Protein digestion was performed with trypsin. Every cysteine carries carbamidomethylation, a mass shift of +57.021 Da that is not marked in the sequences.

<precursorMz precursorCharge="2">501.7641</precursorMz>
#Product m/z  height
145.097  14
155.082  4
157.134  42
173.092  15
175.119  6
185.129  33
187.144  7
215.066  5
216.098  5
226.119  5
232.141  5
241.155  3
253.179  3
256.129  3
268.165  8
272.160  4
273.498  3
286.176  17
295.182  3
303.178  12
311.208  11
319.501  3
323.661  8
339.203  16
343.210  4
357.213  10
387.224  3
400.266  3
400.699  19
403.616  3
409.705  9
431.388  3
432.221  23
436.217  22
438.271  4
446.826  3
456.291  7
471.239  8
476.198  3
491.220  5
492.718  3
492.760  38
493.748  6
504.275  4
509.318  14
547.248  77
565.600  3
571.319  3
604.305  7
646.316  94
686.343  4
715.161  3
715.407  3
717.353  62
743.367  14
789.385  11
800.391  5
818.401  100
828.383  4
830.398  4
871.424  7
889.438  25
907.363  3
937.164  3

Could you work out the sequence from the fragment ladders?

The precursor is at m/z 501.7641, its charge is 2+, and its neutral mass is 1001.514 Da.

y ions: C-terminus first, starting mass water plus a proton (19.018):
y1 175.119: +156.101 = R
y2 232.141: +57.022 = G
y3 303.178: +71.037 = A
y4 432.221: +129.043 = E
y5 547.248: +115.027 = D
y6 646.316: +99.068 = V
y7 717.353: +71.037 = A
y8 818.401: +101.048 = T
y9 889.438: +71.037 = A
Difference between MH+ and the last y ion: 113.08 = L/I

b series | from N-terminus | start H+ (1.007):
b2 185.129: +184.122 = a gap that fits A + L/I (order open)
b3 286.176: +101.047 = T
b4 357.213: +71.037 = A

Record: peptide LATAVDEAGR, matched; mass 1001.514 Da, calculated. Caveat: nothing in these steps tells L from I.

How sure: secure
Explained peaks:
- 175.119: y1
- 232.141: y2
- 303.178: y3
- 432.221: y4
- 547.248: y5
- 646.316: y6
- 323.661: y6++
- 717.353: y7
- 818.401: y8
- 409.705: y8++
- 889.438: y9
- 185.129: b2
- 286.176: b3
- 357.213: b4
- 800.391: y8-H2O
- 400.699: y8-H2O++
- 871.424: y9-H2O
- 436.217: y9-H2O++
- 268.165: b3-H2O
- 339.203: b4-H2O
- 438.271: b5-H2O
- 157.134: a2
- 492.760: precursor-H2O++
- 145.097: internal AT-CO
- 155.082: internal AT-H2O
- 173.092: internal AT
- 272.160: internal TAV